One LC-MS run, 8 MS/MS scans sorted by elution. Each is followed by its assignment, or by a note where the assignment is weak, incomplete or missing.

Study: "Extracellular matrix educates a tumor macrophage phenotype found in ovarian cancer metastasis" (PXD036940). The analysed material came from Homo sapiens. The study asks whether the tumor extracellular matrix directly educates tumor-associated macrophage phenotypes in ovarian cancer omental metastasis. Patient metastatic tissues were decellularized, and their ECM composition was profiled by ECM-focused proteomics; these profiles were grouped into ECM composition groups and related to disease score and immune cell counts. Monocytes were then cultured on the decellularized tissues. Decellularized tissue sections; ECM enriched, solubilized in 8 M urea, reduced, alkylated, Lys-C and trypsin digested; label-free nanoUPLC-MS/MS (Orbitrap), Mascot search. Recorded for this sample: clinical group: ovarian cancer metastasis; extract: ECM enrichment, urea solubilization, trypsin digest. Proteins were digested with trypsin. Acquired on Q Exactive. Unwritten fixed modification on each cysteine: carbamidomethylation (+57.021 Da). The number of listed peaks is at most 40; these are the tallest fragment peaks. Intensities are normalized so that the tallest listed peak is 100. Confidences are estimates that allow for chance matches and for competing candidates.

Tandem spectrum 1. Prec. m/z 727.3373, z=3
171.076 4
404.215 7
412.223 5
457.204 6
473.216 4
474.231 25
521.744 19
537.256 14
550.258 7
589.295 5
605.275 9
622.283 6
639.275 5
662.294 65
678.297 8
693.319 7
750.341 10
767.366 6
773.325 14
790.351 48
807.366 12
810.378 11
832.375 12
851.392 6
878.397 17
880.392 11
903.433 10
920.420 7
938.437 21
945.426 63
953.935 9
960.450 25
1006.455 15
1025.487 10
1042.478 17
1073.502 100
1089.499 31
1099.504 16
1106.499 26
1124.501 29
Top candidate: GAAGPP(ox)GP(ox)P(ox)GAAGTP(ox)GLQGMP(ox)GER
Probability: 20%
Could also be: GAAGP(ox)P(ox)GPP(ox)GAAGTP(ox)GLQGMP(ox)GER (confidence 20%); another sequence or form (confidence 60%)
The doubt is over which residue is modified.
Peak labels, assuming the first:
* 171.08 = P(ox)G internal
* 457.20 = y(4)-NH3
* 474.23 = y(4)
* 537.26 = y(10)++
* 605.28 = y(5)
* 662.29 = y(6)
* 750.34 = b(9)
* 773.33 = y(7)-NH3
* 790.35 = y(7)
* 807.37 = b(10)
* 878.40 = b(11)
* 903.43 = y(8)
* 953.94 = y(20)-NH3++
* 960.45 = y(9)
* 1006.46 = b(13)
* 1073.50 = y(10)
* 1089.50 = b(14)-H2O

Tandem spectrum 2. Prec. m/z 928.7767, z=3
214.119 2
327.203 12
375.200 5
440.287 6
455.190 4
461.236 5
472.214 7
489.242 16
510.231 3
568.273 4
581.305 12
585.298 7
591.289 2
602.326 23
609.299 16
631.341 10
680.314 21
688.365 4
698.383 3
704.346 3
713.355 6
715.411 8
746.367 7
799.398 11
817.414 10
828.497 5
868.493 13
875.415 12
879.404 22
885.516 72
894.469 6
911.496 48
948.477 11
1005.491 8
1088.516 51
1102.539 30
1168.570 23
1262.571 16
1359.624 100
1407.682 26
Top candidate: VVTDGHPLEGYKEPCGGLEDAVNEAK
Probability: 90%
Precursor mass error: +0.4 ppm
Explained intensity: 56%
Cleavages seen: 11 of 25
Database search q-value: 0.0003
Peak labels:
* 214.12 = VN internal
* 461.24 = y(4)
* 581.31 = a(6)
* 591.29 = b(6)-H2O
* 609.30 = b(6)
* 631.34 = y(6)
* 680.31 = y(13)++
* 688.37 = PLEGYK internal
* 704.35 = b(13)-H2O++
* 713.36 = b(13)++
* 746.37 = y(7)
* 875.42 = y(8)
* 948.48 = b(9)
* 1005.49 = b(10)
* 1088.52 = y(20)++
* 1102.54 = y(11)
* 1168.57 = b(11)
* 1262.57 = y(12)
* 1359.62 = y(13)
* 1407.68 = b(13)-H2O

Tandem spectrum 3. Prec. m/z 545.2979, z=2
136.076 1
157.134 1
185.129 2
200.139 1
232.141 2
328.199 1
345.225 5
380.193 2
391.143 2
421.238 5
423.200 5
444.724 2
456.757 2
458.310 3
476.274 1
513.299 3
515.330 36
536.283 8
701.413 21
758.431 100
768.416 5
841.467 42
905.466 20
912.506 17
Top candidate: LAM(ox)GWGLLGR
Probability: 99%
Precursor mass error: +1.1 ppm
Explained intensity: 89%
Cleavages seen: 7 of 9
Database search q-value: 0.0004
Peak labels:
* 157.13 = a(2)
* 185.13 = b(2)
* 232.14 = y(2)
* 328.20 = y(3)-NH3
* 345.23 = y(3)
* 391.14 = M(ox)GW internal
* 444.72 = y(8)-NH3++
* 458.31 = y(4)
* 513.30 = precursor-CH4SO++
* 515.33 = y(5)
* 701.41 = y(6)
* 758.43 = y(7)
* 841.47 = y(8)-CH4SO
* 905.47 = y(8)
* 912.51 = y(9)-CH4SO

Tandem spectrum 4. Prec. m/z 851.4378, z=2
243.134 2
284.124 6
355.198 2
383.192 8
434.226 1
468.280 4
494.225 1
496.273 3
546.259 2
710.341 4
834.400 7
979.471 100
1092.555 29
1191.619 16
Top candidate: LNPGEVLPTAFEASEK
Probability: 90%
Precursor mass error: -0.6 ppm
Explained intensity: 92%
Cleavages seen: 5 of 15
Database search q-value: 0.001
Peak labels:
* 284.12 = PGE internal
* 383.19 = PGEV internal
* 434.23 = y(4)
* 494.23 = b(5)-NH3
* 496.27 = PGEVL internal
* 546.26 = PTAFE internal
* 710.34 = y(6)
* 979.47 = y(9)
* 1092.56 = y(10)
* 1191.62 = y(11)

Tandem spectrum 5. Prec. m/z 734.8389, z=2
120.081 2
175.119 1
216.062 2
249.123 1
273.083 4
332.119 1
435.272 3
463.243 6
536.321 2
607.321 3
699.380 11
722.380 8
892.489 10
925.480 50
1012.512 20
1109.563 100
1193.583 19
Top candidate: (carb)-GDGSPSPEYTLFR
Probability: 85%
Could also be: another sequence or form (confidence 15%)
Precursor mass error: +0.2 ppm
Explained intensity: 82%
Cleavages seen: 9 of 12
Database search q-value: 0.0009
Peak labels:
* 120.08 = F immonium
* 175.12 = y(1)
* 216.06 = b(2)
* 273.08 = b(3)
* 435.27 = y(3)
* 463.24 = y(7)++
* 536.32 = y(4)
* 699.38 = y(5)
* 925.48 = y(7)
* 1012.51 = y(8)
* 1109.56 = y(9)

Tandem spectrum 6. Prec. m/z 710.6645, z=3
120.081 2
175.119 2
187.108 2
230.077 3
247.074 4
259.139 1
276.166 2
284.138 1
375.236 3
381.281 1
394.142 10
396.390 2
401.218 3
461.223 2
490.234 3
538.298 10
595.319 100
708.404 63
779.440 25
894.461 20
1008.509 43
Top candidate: MDFINDATDVNDALGYVTR
Probability: 99%
Precursor mass error: -0.9 ppm
Explained intensity: 95%
Cleavages seen: 11 of 18
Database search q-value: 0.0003
Peak labels:
* 120.08 = F immonium
* 175.12 = y(1)
* 230.08 = ND internal
* 247.07 = b(2)
* 259.14 = y(2)-NH3
* 276.17 = y(2)
* 375.24 = y(3)
* 394.14 = b(3)
* 538.30 = y(4)
* 595.32 = y(5)
* 708.40 = y(6)
* 779.44 = y(7)
* 894.46 = y(8)
* 1008.51 = y(9)

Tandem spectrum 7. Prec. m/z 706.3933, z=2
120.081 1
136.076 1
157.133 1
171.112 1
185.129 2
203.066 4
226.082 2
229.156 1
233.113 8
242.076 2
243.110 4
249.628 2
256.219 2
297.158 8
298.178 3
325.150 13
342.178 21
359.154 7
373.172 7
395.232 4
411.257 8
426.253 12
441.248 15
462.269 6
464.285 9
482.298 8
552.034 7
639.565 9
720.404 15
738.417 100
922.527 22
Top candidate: QNVVPTVLALGSDV
Probability: 90%
Precursor mass error: +0.1 ppm
Explained intensity: 69%
Cleavages seen: 5 of 13
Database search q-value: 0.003
Peak labels:
* 157.13 = LA-CO internal
* 171.11 = LG internal
* 185.13 = LA internal
* 203.07 = SD internal
* 226.08 = b(2)-NH3
* 233.11 = y(2)
* 243.11 = b(2)
* 298.18 = VPT internal
* 325.15 = b(3)-NH3
* 342.18 = b(3)
* 359.15 = y(4)-H2O
* 373.17 = LGSD internal
* 441.25 = b(4)
* 482.30 = PTVLA internal
* 720.40 = b(7)-H2O
* 738.42 = b(7)

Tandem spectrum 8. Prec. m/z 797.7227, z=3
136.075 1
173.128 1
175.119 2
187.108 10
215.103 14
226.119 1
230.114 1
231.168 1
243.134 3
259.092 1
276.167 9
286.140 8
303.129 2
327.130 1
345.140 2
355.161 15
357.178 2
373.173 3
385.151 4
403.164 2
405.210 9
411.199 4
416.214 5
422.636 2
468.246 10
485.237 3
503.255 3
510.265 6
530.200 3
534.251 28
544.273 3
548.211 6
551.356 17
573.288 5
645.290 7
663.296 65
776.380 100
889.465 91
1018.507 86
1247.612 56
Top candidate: DVASLSSQLQDTQELLQ(deam)EETR
Probability: 99%
Precursor mass error: +0.6 ppm
Explained intensity: 91%
Cleavages seen: 13 of 20
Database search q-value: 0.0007
Peak labels:
* 175.12 = y(1)
* 187.11 = a(2)
* 215.10 = b(2)
* 230.11 = TQ internal
* 243.13 = EL internal
* 259.09 = Q(deam)E internal
* 276.17 = y(2)
* 286.14 = b(3)
* 303.13 = SSQ internal
* 327.13 = QDT-H2O internal
* 345.14 = QDT internal
* 355.16 = b(4)-H2O
* 357.18 = LQD internal
* 373.17 = b(4)
* 405.21 = y(3)
* 416.21 = LSSQ internal
* 468.25 = b(5)-H2O
* 485.24 = QLQD internal
* 534.25 = y(4)
* 573.29 = b(6)
* 645.29 = y(5)-H2O
* 663.30 = y(5)
* 776.38 = y(6)
* 889.47 = y(7)
* 1018.51 = y(8)
* 1247.61 = y(10)